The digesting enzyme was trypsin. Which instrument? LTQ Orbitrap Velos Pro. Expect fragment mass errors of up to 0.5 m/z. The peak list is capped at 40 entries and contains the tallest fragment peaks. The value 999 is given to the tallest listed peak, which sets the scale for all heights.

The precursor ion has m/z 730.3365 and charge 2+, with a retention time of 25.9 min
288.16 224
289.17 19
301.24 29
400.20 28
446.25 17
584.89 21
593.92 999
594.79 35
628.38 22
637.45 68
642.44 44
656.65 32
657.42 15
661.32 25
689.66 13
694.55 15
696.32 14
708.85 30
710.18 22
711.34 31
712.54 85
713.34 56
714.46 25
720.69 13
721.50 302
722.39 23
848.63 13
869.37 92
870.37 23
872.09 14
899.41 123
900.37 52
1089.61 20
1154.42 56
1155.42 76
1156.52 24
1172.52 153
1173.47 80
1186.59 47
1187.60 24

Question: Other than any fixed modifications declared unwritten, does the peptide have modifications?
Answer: None.

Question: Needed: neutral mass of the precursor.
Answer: Multiplying (m/z − 1.00728) by 2 gives a neutral mass of 1458.658 Da.

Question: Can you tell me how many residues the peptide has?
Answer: 12 residues.

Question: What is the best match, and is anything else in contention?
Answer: {"WSPGYHAEEDLR": "99%"}

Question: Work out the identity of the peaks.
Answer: {"y2": 288.16, "a4": 400.20, "y10-H2O²⁺": 584.89, "y10²⁺": 593.92, "y11-H2O²⁺": 628.38, "y11²⁺": 637.45, "y5": 661.32, "b6-H2O": 710.18, "b6-NH3": 711.34, "precursor-H2O²⁺": 721.50, "y7": 869.37, "y7 M+1": 870.37, "b10-H2O": 1154.42, "b10-NH3": 1155.42, "b10-NH3 M+1": 1156.52, "b10": 1172.52, "b10 M+1": 1173.47, "y10": 1186.59, "y10 M+1": 1187.60}

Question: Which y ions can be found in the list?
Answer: y2, y5, y7, y10 and y11.